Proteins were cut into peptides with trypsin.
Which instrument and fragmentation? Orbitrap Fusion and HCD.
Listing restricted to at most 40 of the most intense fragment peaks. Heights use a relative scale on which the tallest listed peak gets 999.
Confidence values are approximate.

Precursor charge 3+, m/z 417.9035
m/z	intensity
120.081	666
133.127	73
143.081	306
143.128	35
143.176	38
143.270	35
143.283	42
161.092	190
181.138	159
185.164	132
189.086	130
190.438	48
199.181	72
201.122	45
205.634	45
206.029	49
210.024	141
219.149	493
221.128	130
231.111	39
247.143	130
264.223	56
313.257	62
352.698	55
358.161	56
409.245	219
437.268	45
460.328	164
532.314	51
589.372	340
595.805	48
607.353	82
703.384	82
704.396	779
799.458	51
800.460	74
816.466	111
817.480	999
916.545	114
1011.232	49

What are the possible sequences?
{"STFVLDEFK(+4.03)R(+6.02)": "99%"}

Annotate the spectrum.
imm. F	120.081
a2	161.092
y1	181.138
b2	189.086
FV-CO internal	219.149
FV internal	247.143
y2	313.257
y5 2+	352.698
LDE internal	358.161
y6 2+	409.245
y3	460.328
y8 2+	532.314
y4	589.372
y5	704.396
y6-H2O	799.458
y6-NH3	800.460
y6	817.480
y7	916.545

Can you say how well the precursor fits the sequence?
Using the theoretical m/z of 417.9041, one obtains an error of -1.4 ppm.

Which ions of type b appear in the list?
b2.